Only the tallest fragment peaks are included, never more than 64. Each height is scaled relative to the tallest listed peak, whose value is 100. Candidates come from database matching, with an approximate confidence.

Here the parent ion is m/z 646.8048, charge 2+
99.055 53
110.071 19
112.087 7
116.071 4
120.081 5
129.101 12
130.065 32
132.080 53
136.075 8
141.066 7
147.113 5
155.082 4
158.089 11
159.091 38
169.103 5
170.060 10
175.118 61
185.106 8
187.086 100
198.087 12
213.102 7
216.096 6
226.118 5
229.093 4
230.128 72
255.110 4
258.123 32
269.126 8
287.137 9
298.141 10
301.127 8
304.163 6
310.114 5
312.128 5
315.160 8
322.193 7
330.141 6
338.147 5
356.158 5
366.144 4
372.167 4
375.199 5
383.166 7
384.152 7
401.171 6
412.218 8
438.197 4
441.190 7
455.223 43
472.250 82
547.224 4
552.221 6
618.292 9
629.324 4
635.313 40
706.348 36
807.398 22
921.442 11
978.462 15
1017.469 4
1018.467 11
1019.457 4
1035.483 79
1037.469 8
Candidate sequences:
* AWGGNTAYPAER: near certain, 99%
Elemental formula: C57H81N17O18
Calculated mass: 1291.5945 Da
Error: +0.4 ppm
Explained intensity: 57%
Bond coverage: 10 of 11
Protein match: Beta-crystallin A4 (Cryba4, Q9JJV0)
Protein's organism: Mus musculus
Cleavage: one end was not made by the enzyme
Order taken from the database: A1-W2
Peak assignments:
99.055 53 unassigned
110.071 19 unassigned
112.087 7 immonium R-NH3
116.071 4 unassigned
120.081 5 unassigned
129.101 12 unassigned
130.065 32 unassigned
132.080 53 unassigned
136.075 8 immonium Y
141.066 7 unassigned
147.113 5 unassigned
155.082 4 unassigned
158.089 11 unassigned
159.091 38 immonium W
169.103 5 unassigned
170.060 10 unassigned
175.118 61 y1
185.106 8 unassigned
187.086 100 unassigned
198.087 12 internal NT-H2O
213.102 7 unassigned
216.096 6 internal NT
226.118 5 unassigned
229.093 4 internal GGN
230.128 72 a2
255.110 4 unassigned
258.123 32 b2
269.126 8 unassigned
287.137 9 y2-NH3
298.141 10 internal PAE
301.127 8 internal WGG
304.163 6 y2
310.114 5 unassigned
312.128 5 unassigned
315.160 8 unassigned
322.193 7 unassigned
330.141 6 internal GGNT
338.147 5 unassigned
356.158 5 unassigned
366.144 4 unassigned
372.167 4 b4
375.199 5 y3
383.166 7 unassigned
384.152 7 unassigned
401.171 6 unassigned
412.218 8 unassigned
438.197 4 unassigned
441.190 7 unassigned
455.223 43 y4-NH3
472.250 82 y4
547.224 4 unassigned
552.221 6 unassigned
618.292 9 y5-NH3
629.324 4 unassigned
635.313 40 y5
706.348 36 y6
807.398 22 y7
921.442 11 y8
978.462 15 y9
1017.469 4 y10-H2O
1018.467 11 unassigned
1019.457 4 unassigned
1035.483 79 y10
1037.469 8 unassigned

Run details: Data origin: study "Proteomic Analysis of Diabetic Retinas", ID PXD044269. Material from Mus musculus was analysed. Proteolytic enzyme: trypsin. These are HCD spectra acquired on LTQ Orbitrap Velos.